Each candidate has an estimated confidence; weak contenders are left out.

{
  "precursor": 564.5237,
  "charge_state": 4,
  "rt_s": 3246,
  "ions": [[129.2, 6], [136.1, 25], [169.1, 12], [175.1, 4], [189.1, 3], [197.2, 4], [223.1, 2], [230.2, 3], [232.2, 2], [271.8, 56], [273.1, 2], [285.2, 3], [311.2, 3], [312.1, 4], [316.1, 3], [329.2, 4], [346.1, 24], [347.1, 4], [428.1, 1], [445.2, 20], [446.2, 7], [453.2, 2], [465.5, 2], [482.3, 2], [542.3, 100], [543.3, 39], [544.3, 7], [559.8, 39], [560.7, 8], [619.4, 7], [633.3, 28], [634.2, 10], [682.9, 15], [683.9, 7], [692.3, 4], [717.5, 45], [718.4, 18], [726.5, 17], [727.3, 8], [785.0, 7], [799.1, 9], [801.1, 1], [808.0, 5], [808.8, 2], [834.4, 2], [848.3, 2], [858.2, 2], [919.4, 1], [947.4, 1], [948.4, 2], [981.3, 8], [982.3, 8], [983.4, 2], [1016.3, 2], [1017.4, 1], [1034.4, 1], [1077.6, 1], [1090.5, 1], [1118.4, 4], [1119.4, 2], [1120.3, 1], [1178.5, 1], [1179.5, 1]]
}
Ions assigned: y1 175.1, y3 346.1, y4 445.2, y4++ 223.1, y5 542.3, y5++ 271.8, b2 189.1, b8 834.4, b9 981.3, b10 1118.4, b10++ 559.8, b11++ 633.3, b12++ 682.9, b13++ 726.5, b14++ 808.0, y3-NH3 329.2, b14-H2O++ 799.1, b13-H2O++ or y19-H2O+++ 717.5, Imm-Y 136.1, y5 iso1 543.3, b10 iso1 1119.4
Putative IDs:
1. STTKDDDAFHFVSYVPVNGR [98%]
Modified residues: none
Elemental formula: C100H147N27O33
Calculated monoisotopic mass: 2254.0655 Da
Bonds covered: 12 of 19

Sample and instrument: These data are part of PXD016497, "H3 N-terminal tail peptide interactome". Sample: Xenopus laevis. Experimental condition: material: egg extract; extract: biotinylated H3.3 N-terminal tail peptide pull-down, streptavidin beads. Enzyme: trypsin. Recorded with HCD fragmentation (instrument: Orbitrap Fusion). Fragment masses are of low resolution, good to about 0.5 m/z.